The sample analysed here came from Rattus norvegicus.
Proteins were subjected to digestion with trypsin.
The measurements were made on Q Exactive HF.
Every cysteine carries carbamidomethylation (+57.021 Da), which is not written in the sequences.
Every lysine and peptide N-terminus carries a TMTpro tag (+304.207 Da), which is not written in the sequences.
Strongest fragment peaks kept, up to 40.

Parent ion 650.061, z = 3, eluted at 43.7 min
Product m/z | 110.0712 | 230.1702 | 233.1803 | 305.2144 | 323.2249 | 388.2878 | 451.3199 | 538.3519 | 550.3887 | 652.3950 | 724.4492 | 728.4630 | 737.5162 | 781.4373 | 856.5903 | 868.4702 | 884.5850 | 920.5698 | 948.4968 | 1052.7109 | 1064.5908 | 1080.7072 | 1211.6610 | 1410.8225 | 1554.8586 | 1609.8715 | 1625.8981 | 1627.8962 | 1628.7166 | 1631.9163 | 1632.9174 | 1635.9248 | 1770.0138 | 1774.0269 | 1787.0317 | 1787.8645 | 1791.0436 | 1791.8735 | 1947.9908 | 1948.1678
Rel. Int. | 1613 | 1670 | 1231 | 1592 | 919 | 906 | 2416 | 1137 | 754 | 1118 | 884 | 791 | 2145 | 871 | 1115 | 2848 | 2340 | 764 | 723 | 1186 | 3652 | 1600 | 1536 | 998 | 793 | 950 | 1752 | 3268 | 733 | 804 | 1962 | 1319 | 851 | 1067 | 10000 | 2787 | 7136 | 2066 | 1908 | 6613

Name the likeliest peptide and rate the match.
KFPVSENSK
Probability correct: 99%

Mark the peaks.
305.2144 [cleaved tag], 451.3199 [y1], 538.3519 [y2], 652.3950 [y3], 737.5162 [b1], 781.4373 [y4], 856.5903 [a2], 868.4702 [y5], 884.5850 [b2], 1052.7109 [a4], 1064.5908 [y7], 1080.7072 [b4], 1211.6610 [y8], 1410.8225 [b7], 1948.1678 [p]